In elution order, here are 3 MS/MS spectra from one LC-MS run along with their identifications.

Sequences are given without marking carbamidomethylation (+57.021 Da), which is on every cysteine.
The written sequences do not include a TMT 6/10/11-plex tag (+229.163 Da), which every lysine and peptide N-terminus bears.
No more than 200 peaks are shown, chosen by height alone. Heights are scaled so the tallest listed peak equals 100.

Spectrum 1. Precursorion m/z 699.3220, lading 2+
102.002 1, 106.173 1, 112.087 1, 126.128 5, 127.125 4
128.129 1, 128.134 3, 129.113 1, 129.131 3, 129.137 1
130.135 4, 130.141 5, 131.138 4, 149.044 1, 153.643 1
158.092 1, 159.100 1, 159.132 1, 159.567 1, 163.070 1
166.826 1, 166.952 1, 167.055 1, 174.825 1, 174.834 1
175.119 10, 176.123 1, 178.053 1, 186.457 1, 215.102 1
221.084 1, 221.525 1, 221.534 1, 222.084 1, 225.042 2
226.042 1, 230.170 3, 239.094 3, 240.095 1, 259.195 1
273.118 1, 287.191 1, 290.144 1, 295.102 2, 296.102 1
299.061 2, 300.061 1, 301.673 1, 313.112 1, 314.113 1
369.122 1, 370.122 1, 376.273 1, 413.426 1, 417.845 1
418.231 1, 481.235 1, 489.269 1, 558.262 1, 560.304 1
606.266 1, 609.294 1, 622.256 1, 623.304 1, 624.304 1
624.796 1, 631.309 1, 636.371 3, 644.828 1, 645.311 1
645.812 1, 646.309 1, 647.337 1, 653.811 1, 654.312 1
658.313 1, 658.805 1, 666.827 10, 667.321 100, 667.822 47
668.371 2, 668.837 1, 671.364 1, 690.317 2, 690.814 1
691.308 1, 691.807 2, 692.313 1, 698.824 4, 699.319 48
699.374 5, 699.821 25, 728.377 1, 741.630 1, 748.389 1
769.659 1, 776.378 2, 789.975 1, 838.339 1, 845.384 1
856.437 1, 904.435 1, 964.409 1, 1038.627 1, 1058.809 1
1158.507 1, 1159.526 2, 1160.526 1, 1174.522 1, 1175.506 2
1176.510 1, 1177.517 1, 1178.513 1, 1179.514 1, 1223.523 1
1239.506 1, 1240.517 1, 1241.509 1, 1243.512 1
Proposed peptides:
1. GMAASEQGM[+15.9949]DR, high, 90%
Error: +1.2 ppm
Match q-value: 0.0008
Source protein: Uridylate kinase (pyrH, A0ABX6NEZ3)
Organism: Oceanidesulfovibrio marinus
Stretches of unproven order: G8-M9
Annotation:
mz,ion
175.12,y1 +R
290.14,y2 +D
622.26,y5 +QGM[+15.9949]
838.34,y7 +SE
287.19,b1 +G
418.23,b2 +M
489.27,b3 +A
560.30,b4 +A
647.34,b5 +S
776.38,b6 +E
904.44,b7 +Q
1223.52,b10 +GM[+15.9949]D
158.09,y1-NH3
273.12,y2-NH3
558.26,y5-CH4SO
1159.53,b10-CH4SO
259.20,a1
748.39,a6
667.32,parent-CH4SO 2+
690.32,parent-H2O 2+
699.32,parent 2+
112.09,imm(R-NH3)
129.11,imm(R)
230.17,whole tag
126.13,reporter
127.13,reporter
128.13,reporter
128.13,reporter
129.13,reporter
129.14,reporter
130.14,reporter
130.14,reporter
131.14,reporter
176.12,y1 isotope
667.82,parent-CH4SO 2+ isotope
690.81,parent-H2O 2+ isotope
699.82,parent 2+ isotope
1160.53,b10-CH4SO isotope

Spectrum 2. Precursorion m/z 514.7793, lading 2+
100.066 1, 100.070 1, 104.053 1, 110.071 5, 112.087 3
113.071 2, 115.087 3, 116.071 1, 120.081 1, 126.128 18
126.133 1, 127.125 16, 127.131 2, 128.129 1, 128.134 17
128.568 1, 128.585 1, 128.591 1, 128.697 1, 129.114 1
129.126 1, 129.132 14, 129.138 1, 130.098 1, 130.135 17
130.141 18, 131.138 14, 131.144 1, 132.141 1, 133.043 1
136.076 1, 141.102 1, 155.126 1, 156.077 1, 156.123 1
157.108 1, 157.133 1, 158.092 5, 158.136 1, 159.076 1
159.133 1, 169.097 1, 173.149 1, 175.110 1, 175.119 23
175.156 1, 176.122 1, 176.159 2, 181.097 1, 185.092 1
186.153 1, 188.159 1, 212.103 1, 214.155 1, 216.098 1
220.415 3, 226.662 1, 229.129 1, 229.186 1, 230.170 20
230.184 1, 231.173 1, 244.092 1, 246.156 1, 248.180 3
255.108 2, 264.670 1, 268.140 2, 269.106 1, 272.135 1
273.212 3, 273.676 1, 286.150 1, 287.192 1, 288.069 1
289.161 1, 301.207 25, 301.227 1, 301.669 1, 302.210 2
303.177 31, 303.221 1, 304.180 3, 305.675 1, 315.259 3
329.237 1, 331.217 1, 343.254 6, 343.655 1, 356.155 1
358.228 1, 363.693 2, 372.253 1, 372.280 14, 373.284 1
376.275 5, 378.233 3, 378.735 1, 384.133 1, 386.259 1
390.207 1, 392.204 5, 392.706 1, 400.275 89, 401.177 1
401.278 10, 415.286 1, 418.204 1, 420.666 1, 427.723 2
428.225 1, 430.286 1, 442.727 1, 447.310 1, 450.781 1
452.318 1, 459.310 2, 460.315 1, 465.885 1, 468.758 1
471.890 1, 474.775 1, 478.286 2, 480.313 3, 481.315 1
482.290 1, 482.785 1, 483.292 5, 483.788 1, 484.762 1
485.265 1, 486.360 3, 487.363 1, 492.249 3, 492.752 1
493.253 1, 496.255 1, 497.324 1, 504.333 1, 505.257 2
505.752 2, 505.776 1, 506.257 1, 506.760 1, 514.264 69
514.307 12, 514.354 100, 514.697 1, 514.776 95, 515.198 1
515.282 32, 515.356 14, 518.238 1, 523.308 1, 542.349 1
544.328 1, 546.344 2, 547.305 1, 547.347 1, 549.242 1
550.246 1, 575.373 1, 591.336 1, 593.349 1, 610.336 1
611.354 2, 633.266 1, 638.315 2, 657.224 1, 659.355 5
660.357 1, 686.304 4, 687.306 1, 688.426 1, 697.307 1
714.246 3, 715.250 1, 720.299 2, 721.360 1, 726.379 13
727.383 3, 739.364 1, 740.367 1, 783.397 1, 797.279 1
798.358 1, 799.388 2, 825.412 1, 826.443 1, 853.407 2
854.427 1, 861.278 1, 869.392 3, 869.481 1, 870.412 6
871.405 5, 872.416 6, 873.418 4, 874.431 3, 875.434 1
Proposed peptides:
1. LHMDGAR, very high, 99%
Error: +0.4 ppm
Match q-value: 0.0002
Source protein: Threonine aldolase (DQK91_20705, A0A6P1ZE43)
Organism: Oceanidesulfovibrio marinus
Stretches of unproven order: none
Annotation:
mz,ion
175.12,y1 +R
246.16,y2 +A
303.18,y3 +G
418.20,y4 +D
549.24,y5 +M
686.30,y6 +H
343.66,y6 2+
343.25,b1 +L
480.31,b2 +H
611.35,b3 +M
726.38,b4 +D
363.69,b4 2+
783.40,b5 +G
392.20,b5 2+
427.72,b6 2+ +A
157.11,y1-H2O
158.09,y1-NH3
229.13,y2-NH3
286.15,y3-NH3
401.18,y4-NH3
315.26,a1
452.32,a2
505.78,parent-H2O 2+
514.78,parent 2+
244.09,internal-DGA
384.13,internal-HMD
104.05,imm(M)
110.07,imm(H)
112.09,imm(R-NH3)
129.11,imm(R)
230.17,whole tag
126.13,reporter
126.13,reporter
127.13,reporter
127.13,reporter
128.13,reporter
128.13,reporter
129.13,reporter
129.13,reporter
129.14,reporter
130.14,reporter
130.14,reporter
131.14,reporter
131.14,reporter
132.14,reporter isotope
176.12,y1 isotope
231.17,whole tag isotope
304.18,y3 isotope
392.71,b5 2+ isotope
428.23,b6 2+ isotope
481.32,b2 isotope
515.28,parent 2+ isotope
550.25,y5 isotope
687.31,y6 isotope
727.38,b4 isotope

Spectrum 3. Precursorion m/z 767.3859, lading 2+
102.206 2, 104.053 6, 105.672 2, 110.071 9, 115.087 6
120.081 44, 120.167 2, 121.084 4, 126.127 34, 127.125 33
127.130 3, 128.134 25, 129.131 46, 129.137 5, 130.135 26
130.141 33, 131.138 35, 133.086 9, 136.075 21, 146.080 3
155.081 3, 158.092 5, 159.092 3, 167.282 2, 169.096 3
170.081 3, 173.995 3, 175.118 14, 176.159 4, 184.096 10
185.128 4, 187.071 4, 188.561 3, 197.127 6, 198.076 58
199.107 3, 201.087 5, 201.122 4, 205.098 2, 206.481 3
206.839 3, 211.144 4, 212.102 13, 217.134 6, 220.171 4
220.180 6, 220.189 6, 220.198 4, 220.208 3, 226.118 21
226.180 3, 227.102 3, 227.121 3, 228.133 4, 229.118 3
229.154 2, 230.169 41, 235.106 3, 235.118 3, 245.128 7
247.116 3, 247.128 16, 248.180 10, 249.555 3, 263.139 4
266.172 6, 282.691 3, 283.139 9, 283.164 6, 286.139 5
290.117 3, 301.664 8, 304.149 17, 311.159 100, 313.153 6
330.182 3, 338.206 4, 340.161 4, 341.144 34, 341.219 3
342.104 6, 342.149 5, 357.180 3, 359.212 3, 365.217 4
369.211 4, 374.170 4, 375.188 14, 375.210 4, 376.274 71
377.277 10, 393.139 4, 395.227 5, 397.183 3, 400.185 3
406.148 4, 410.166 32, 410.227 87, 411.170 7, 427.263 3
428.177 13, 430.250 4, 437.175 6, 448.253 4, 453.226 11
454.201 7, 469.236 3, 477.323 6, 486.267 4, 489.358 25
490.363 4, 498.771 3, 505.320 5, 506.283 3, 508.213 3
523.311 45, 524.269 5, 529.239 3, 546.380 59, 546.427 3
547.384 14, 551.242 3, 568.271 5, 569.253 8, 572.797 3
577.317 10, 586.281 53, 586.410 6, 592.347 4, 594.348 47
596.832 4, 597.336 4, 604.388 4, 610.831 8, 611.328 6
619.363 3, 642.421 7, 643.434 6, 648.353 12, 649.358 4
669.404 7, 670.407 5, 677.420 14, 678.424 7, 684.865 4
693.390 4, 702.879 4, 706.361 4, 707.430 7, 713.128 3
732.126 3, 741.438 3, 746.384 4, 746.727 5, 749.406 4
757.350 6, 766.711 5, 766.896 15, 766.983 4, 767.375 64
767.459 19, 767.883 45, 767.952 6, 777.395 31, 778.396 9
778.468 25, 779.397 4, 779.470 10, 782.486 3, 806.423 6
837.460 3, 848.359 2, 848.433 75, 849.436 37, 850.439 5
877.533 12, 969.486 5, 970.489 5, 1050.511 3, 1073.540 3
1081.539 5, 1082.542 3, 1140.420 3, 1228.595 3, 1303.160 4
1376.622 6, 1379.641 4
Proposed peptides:
1. FEAEFLDFMR, high, 90%
Error: +2.3 ppm
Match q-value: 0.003
Source protein: ATP synthase subunit alpha (atpA, A0A6P1ZNI9)
Organism: Oceanidesulfovibrio marinus
Stretches of unproven order: F1-E2, F5-D7
Annotation:
mz,ion
175.12,y1 +R
453.23,y3 +FM
506.28,b2 +FE
577.32,b3 +A
706.36,b4 +E
1081.54,b7 +FLD
1228.60,b8 +F
158.09,y1-NH3
104.05,imm(M)
120.08,imm(F)
230.17,whole tag
126.13,reporter
127.13,reporter
127.13,reporter
128.13,reporter
129.13,reporter
129.14,reporter
130.14,reporter
130.14,reporter
131.14,reporter
121.08,imm(F) isotope
1082.54,b7 isotope

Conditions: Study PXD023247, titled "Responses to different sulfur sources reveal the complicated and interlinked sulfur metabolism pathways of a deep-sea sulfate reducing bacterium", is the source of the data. The origin of the sample is Oceanidesulfovibrio marinus. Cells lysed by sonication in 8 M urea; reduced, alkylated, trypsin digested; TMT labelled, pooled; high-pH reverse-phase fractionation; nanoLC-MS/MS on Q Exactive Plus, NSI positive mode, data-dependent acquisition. Recorded for this sample: run type: fraction series; strain: CS1; material: cells. Protein cleavage by trypsin. Fragmentation was carried out by HCD, with Q Exactive Plus as the instrument.